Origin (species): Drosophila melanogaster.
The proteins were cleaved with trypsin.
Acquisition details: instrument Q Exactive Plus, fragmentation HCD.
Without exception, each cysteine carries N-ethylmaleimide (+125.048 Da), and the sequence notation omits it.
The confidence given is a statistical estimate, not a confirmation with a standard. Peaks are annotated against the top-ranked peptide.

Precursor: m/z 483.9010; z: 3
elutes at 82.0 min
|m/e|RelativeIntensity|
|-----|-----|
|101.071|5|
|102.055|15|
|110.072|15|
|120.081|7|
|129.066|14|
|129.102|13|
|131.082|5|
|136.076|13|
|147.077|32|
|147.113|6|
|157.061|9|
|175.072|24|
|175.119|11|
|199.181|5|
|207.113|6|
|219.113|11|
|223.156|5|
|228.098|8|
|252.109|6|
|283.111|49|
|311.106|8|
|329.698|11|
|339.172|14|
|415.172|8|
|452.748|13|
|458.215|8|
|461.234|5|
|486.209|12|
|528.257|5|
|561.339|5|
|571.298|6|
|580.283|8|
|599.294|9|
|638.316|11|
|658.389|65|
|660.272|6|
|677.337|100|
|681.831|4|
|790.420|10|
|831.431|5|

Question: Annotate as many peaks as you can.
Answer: 677.337 (y6) | 147.077 (a2) | 175.072 (b2) | 110.072 (H immonium) | 339.172 (y6++) | 136.076 (Y immonium) | 486.209 (internal AYNH) | 175.119 (y1) | 638.316 (y11++) | 790.420 (y7) | 157.061 (b2-H2O) | 415.172 (internal YNH) | 228.098 (b3-H2O) | 580.283 (y5) | 120.081 (F immonium) | 660.272 (b6) | 252.109 (internal NH) | 528.257 (internal YNHI) | 681.831 (y12++)

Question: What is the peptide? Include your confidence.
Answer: SSAYNHIPSGNFR [high, 99%]

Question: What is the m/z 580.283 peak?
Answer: The peak at m/z 580.283 comes from y5, that is, the last 5 residues (SGNFR), charge 1+.

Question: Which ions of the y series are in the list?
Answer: y1, y5, y6, y7, y11 and y12.

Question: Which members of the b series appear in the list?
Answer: b2 and b6.

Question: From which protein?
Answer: Uncharacterized protein, isoform B (EP(2)2054, A1Z9K0), residues 1262 to 1274; number of other genes with the same peptide: 2.